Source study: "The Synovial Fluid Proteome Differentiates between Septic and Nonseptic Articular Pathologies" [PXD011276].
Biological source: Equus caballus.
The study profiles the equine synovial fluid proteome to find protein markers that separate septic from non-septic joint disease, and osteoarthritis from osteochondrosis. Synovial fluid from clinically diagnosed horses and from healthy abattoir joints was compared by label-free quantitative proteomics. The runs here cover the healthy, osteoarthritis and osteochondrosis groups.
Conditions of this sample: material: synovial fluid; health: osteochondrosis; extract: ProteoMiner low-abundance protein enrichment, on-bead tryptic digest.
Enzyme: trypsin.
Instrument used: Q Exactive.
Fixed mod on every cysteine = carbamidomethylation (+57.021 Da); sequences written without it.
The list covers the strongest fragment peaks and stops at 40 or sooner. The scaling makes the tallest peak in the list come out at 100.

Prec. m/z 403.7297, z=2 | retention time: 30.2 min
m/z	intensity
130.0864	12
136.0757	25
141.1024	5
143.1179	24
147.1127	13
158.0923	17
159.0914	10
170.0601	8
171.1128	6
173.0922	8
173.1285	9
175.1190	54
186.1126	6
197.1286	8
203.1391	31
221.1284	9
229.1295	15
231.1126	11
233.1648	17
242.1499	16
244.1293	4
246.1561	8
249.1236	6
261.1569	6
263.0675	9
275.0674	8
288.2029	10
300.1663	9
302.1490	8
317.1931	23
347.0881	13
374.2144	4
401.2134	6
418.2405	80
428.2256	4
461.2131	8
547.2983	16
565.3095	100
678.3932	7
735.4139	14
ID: AGLFTAAR (confidence 99%)
Intensity explained: 67% | Backbone bonds with an ion: 7 of 7 | From protein: Vitamin K-dependent protein S (PROS1, A0A3Q2HAN3) | Protein positions: 331-338 | Organism: Equus caballus | Order not fixed by the main ion series: none
Matched peaks: y1 (175.1190) | y2 (246.1561) | y3 (317.1931) | y4 (418.2405) | y5 (565.3095) | y6 (678.3932) | y7 (735.4139) | b3 (242.1499) | y1-NH3 (158.0923) | y2-NH3 (229.1295) | y3-NH3 (300.1663) | y4-NH3 (401.2134) | y5-H2O (547.2983) | GL-CO internal (143.1179) | GL internal (171.1128) | TA internal (173.0922) | FT-CO internal (221.1284) | FT-H2O internal (231.1126) | TAA internal (244.1293) | FT internal (249.1236)